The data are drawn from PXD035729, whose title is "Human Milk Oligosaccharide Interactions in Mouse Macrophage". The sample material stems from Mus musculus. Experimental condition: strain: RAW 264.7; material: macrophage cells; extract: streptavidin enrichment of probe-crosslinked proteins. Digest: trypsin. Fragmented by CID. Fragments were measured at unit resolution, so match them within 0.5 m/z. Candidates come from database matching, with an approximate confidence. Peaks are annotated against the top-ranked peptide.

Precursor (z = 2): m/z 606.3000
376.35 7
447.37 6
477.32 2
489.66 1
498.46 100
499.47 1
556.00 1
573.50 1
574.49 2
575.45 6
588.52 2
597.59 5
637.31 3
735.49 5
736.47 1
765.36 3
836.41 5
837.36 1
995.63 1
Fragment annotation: {"y1": 376.35, "y2": 447.37, "y3": 575.45, "y4": 735.49, "y6++": 498.46, "b4": 477.32, "b5": 637.31, "b6": 765.36, "b7": 836.41, "prec-H2O++": 597.59, "y4 iso1": 736.47, "b7 iso1": 837.36}
Matches:
1) TDPYC[Carbamidomethyl]QAK[TMT6plex] | confident
Mods: carbamidomethylation on C5 and a TMT 6/10/11-plex tag on K8; Molecular formula: C49[13C]4H83N12[15N]O17S; Error: -0.1 ppm; Matched intensity: 94%; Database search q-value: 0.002; Source protein: Bis(monoacylglycero)phosphate synthase CLN5 (Cln5, Q3UMW8); Location: 49-56; Protein's organism: Mus musculus; Neutral mass: 1210.585 Da; Residues whose order the peaks leave open: T1-D2, P3-Y4